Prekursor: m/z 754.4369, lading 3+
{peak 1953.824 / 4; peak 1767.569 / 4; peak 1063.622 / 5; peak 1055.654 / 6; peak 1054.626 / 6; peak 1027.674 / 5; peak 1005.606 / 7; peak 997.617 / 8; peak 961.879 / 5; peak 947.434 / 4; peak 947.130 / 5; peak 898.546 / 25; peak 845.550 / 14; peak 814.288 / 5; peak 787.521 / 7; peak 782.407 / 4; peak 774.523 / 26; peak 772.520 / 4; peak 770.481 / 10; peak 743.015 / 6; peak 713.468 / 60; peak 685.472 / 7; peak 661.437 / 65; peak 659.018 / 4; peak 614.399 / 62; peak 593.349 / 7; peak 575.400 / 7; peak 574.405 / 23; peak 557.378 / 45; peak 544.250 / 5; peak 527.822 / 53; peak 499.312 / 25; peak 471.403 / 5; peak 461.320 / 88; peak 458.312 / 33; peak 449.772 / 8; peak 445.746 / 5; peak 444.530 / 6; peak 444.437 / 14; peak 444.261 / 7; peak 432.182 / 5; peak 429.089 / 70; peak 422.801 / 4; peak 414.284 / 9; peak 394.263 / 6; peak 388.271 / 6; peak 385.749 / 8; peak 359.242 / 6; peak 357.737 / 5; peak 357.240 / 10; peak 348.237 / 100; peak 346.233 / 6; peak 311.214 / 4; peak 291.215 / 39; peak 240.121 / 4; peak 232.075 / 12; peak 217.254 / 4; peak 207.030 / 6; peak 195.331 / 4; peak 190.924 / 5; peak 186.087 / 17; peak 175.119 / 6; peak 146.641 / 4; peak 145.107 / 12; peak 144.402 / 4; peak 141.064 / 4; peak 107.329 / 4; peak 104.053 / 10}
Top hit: (itraq4)-ITVVGVGQVGMAC(cam)AISILGK(itraq4) (confidence 99%)
Precursor error: -0.1 ppm
Intensity explained: 60%
Bonds covered: 14 of 19
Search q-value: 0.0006
Protein: L-lactate dehydrogenase B chain (LDHB, P07195)
Observed mass: 2260.289 Da
Residues whose order the peaks leave open: I1-T2, G7-Q8, G10-C13
Annotation: 291.215 is y1, 348.237 is y2, 461.320 is y3, 574.405 is y4, 661.437 is y5, 774.523 is y6, 845.550 is y7, 359.242 is b2, 458.312 is b3, 557.378 is b4, 614.399 is b5, 713.468 is b6, 898.546 is b8, 997.617 is b9, 685.472 is a6, 186.087 is internal-GQ, 232.075 is internal-AC(cam), 104.053 is imm M

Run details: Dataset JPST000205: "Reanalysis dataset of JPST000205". Sample source (organism): Homo sapiens. Proteins were proteolysed with trypsin. Data were collected on LTQ Orbitrap Velos.